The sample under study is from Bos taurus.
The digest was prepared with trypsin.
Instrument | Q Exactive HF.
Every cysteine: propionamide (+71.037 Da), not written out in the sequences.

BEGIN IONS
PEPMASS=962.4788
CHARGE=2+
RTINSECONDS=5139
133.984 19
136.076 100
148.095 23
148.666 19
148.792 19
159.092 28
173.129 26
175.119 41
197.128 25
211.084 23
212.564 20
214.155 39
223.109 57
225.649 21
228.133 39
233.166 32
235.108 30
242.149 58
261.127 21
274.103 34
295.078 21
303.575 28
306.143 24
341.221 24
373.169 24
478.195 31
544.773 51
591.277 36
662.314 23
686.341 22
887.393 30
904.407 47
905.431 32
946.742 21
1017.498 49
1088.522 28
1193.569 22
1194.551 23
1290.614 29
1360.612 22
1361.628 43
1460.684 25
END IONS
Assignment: AYAGDIANQLASDAVQIFG
P(correct): 0.99
Modified residues: none
Mass error: +2.9 ppm
Share of listed intensity explained: 56%
Cleavages seen: 12 of 18
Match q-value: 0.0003
Source protein: Medium-chain specific acyl-CoA dehydrogenase, mitochondrial (ACADM, Q3SZB4)
Residues: 359-377
Order not shown by the fragments: A1-Y2, G4-D5, N8-Q9, S12-D13, Q16-I17, F18-G19
Peak identities:
- 136.076: Y immonium
- 242.149: int QL
- 223.109: y2
- 1017.498: b10
- 904.407: b9
- 1361.628: b14
- 214.155: int QL-CO
- 228.133: int VQ
- 591.277: b6
- 274.103: int ASD
- 478.195: b5
- 235.108: b2
- 887.393: b9-NH3
- 1290.614: b13
- 1088.522: b11
- 1460.684: b15
- 373.169: int SDAV
- 306.143: b3
- 662.314: b7